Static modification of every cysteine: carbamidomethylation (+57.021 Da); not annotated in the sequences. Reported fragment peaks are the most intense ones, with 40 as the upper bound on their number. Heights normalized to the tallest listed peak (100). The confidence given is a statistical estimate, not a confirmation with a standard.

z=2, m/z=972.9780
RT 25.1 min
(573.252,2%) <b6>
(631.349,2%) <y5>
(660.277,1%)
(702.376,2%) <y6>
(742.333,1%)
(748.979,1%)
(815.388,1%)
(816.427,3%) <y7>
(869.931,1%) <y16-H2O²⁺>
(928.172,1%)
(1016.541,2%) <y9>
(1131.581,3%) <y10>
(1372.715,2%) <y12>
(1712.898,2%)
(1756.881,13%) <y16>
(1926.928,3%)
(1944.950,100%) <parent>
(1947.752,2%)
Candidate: TSPSAEQIDSLNASQLQR
Conf.: strong, 90%
Modifications: none | Formula: C79H133N25O32 | Error: -6.9 ppm | Cleavages seen: 7 of 17 | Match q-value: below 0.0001 | From protein: Uncharacterized protein (PDIGIT_LOCUS14888, A0A9W4XS88) | Position in protein: 37-54 | Organism: Periconia digitata | Measured neutral mass: 1943.941 Da | Residues the ladder does not order: T1-S2, P3-E6, Q7-I8, S10-L11, S14-R18

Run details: Sample organism: Periconia digitata. Experimental condition: strain: Y3 (CNCM I-4278); material: mycelium. Digestion was done with trypsin. Analysis was carried out on timsTOF Pro.